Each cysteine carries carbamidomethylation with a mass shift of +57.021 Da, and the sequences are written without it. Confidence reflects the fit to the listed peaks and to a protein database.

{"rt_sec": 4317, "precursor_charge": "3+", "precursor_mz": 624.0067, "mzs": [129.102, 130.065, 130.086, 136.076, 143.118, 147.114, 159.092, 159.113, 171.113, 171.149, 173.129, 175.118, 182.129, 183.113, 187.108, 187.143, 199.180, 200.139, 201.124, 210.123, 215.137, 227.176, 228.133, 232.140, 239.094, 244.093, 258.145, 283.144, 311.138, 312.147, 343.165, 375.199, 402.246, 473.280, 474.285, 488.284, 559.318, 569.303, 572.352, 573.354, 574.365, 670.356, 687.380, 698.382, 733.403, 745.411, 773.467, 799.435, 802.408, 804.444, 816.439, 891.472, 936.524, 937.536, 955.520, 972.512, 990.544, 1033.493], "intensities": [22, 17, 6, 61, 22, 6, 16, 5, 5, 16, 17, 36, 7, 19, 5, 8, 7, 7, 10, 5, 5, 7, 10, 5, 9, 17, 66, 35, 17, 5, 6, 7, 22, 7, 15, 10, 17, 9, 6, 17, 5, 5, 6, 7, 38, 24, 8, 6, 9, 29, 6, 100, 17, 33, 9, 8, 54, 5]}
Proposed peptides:
* ARELLDTVGLDQALAER, probability 0.99
Mods: none
Molecular formula: C79H136N24O28
Calculated mass: 1868.9956 Da
Intensity explained: 23%
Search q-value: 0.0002
Precursor neutral mass: 1868.998 Da
Residues whose order the peaks leave open: A1-D6, A15-E16
Labelled peaks: 175.118 y1+; 375.199 y3+; 488.284 y4+; 559.318 y5+; 687.380 y6+; 802.408 y7+; 972.512 y9+; 698.382 b6+; 799.435 b7+; 955.520 b9+; 670.356 y6-NH3+; 891.472 y16-NH3++
Probable co-eluting peptide: SGIVSASMLGLGR/2 at m/z 624.34, with 232.140 y2+; 258.145 b3+; 402.246 y4+; 733.403 y7+; 804.444 y8+; 990.544 y10+

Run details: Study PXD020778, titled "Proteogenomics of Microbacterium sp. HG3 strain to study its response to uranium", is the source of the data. Sample origin: Microbacterium sp. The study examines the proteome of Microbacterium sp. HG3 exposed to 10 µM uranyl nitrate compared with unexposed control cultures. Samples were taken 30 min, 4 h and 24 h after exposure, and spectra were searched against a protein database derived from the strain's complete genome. Experimental condition: strain: HG3. Enzyme: trypsin. Acquisition instrument: Q Exactive HF.